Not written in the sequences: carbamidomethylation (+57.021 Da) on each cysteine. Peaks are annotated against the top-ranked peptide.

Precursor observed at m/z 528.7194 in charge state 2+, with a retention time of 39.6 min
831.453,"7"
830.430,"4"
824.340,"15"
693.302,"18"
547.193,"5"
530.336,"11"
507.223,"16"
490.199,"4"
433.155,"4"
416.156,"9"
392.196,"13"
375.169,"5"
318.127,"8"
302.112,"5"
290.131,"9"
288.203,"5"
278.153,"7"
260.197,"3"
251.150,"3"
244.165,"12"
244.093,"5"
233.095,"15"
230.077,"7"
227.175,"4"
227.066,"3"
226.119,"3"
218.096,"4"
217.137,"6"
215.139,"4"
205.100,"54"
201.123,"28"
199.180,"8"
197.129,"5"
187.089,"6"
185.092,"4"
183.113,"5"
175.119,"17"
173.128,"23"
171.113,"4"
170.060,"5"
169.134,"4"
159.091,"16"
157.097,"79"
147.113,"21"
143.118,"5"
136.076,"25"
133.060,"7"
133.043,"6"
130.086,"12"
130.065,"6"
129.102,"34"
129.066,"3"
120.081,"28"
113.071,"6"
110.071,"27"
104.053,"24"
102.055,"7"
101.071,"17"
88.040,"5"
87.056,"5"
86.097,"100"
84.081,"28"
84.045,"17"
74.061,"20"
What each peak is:
m/z 147.11: y1+
m/z 278.15: y2+
m/z 392.20: y3+
m/z 507.22: y4+
m/z 693.30: y5+
m/z 824.34: y6+
m/z 233.10: b2+
m/z 129.10: y1-H2O+
m/z 130.09: y1-NH3+
m/z 375.17: y3-NH3+
m/z 490.20: y4-NH3+
m/z 74.06: a1+
m/z 205.10: a2+
m/z 416.16: internal WDN
m/z 433.16: internal MWD
m/z 547.19: internal MWDN
m/z 84.08: imm(K-NH3)
m/z 87.06: imm(N)
m/z 88.04: imm(D)
m/z 104.05: imm(M)
m/z 159.09: imm(W)
Assignment: TMMWDNMK, 99%
Molecular formula: C44H69N11O13S3; Theoretical neutral mass: 1055.4238 Da; Mass error: +0.4 ppm; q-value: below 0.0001; Observed mass: 1055.424 Da; Stretches of unproven order: T1-M2

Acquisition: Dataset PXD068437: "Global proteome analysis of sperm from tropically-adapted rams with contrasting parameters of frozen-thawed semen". The sample was obtained from Ovis aries. Proteins were subjected to digestion with trypsin. Source instrument: Q Exactive Plus.